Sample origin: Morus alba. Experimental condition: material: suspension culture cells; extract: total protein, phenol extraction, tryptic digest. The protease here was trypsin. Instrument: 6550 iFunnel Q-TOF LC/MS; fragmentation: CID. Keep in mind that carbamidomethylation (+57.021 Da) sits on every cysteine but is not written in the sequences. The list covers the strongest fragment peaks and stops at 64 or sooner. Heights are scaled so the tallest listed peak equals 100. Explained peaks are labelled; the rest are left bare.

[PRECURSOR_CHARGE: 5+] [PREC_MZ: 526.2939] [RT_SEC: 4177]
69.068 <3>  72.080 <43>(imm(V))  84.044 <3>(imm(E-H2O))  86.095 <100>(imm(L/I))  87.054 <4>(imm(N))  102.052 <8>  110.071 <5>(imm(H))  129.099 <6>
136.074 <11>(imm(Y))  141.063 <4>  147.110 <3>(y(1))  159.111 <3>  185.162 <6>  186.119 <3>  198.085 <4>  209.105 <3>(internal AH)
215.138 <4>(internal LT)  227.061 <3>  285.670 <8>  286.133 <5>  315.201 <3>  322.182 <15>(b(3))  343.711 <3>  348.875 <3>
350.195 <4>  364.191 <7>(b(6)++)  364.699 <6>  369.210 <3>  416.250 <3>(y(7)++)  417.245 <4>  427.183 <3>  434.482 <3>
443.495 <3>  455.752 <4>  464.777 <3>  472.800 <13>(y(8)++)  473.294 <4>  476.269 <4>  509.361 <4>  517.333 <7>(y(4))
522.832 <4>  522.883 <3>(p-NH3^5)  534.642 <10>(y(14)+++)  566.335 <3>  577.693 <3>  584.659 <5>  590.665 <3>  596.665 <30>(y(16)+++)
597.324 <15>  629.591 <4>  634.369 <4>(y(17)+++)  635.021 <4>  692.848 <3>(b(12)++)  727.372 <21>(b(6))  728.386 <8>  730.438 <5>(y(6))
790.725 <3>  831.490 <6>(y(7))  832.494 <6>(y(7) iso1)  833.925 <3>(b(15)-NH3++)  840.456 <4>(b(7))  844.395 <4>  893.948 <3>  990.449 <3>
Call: LAHLYEIGEDKDLSVLTNVELKK
Assignment confidence: probable
PTMs: none | Molecular formula: C118H195N29O38 | Backbone bonds with an ion: 10 of 22 | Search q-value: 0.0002 | Observed mass: 2626.433 Da | Stretches of unproven order: L1-H3, L4-E6, G8-E9, D10-D12, L13-V15, N18-V19, E20-K22